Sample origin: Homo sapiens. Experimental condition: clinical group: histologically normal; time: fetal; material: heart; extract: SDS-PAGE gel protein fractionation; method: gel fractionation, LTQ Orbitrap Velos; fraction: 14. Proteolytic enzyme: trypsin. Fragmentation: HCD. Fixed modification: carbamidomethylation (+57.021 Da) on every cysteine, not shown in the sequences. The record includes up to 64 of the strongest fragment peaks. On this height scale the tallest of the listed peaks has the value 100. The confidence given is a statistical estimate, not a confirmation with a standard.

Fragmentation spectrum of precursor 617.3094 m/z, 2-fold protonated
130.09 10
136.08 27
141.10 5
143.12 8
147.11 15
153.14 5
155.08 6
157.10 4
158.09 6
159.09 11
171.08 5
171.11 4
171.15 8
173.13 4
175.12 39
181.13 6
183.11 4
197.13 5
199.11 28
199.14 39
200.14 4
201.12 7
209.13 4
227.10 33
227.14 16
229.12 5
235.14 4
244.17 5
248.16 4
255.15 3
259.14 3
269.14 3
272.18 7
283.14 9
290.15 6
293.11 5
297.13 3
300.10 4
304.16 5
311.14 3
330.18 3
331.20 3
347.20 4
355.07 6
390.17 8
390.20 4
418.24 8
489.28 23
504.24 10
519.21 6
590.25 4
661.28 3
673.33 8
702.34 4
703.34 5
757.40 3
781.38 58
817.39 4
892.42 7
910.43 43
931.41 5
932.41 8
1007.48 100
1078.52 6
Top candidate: (+42.01)-LAPEYEAAATR (prob. 0.99)
Chemical formula: C54H84N14O19
Calculated mass: 1232.6037 Da
Bond coverage: 8 of 10
From protein: Protein disulfide-isomerase A3 (PDIA3, P30101)
Protein positions: 63-73
Organism: Homo sapiens
Observed mass: 1232.604 Da
Fragment matches: 136.08 = imm(Y); 158.09 = y1-NH3; 175.12 = y1; 199.11 = int PE-CO; 199.14 = a2; 209.13 = b2-H2O; 227.10 = int PE; 227.14 = b2; 259.14 = y2-NH3; 293.11 = int EY; 330.18 = y3-NH3; 347.20 = y3; 390.17 = int PEY; 418.24 = y4; 489.28 = y5; 504.24 = y9++; 519.21 = int PEYE; 590.25 = int PEYEA; 661.28 = int PEYEAA; 781.38 = y7; 892.42 = y8-H2O; 910.43 = y8; 1007.48 = y9; 1078.52 = y10